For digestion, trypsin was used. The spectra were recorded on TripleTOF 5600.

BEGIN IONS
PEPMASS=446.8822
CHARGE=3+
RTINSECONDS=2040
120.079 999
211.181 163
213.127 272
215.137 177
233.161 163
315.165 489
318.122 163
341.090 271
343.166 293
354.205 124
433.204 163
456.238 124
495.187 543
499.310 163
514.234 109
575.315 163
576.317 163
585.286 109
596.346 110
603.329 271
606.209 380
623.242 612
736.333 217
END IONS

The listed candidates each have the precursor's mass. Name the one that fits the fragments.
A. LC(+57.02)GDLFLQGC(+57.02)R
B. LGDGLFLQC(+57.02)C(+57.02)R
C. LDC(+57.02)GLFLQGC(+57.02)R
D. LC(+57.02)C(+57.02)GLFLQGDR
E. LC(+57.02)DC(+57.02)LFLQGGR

LGDGLFLQC(+57.02)C(+57.02)R, listed as B.

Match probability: 99%
Interpreted peaks:
y3 +C(+57.02)C(+57.02)R: 495.19
y4 +Q: 623.24
y5 +L: 736.33
b4: 343.17